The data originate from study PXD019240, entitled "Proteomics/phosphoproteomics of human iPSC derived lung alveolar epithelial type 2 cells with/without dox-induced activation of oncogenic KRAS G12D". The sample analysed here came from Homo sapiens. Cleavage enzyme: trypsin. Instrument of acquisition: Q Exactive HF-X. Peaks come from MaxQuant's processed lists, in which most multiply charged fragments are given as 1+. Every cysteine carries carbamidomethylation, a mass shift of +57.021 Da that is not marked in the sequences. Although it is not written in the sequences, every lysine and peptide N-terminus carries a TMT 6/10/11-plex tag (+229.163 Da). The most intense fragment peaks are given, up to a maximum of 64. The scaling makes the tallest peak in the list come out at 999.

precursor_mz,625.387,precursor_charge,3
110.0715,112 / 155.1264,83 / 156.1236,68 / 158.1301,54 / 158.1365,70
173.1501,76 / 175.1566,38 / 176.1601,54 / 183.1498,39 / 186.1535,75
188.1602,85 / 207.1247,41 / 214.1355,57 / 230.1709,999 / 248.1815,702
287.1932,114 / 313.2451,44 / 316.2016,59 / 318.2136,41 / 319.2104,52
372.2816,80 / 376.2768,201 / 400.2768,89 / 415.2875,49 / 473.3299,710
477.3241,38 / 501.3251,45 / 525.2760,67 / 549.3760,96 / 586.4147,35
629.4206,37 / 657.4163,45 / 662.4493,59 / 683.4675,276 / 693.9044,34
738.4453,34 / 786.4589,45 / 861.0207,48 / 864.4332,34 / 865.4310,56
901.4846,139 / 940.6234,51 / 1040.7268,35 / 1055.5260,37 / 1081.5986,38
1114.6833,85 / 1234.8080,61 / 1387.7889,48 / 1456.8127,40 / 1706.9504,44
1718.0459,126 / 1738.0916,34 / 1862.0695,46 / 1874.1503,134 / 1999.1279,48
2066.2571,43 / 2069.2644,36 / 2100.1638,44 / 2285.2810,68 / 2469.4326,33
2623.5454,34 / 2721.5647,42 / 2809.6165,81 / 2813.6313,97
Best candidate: WEQKQVQIK
Match probability: 0.60
Precursor neutral mass: 1873.139 Da
Peak identities: 230.17 tag ion, 376.28 y1, 1874.15 precursor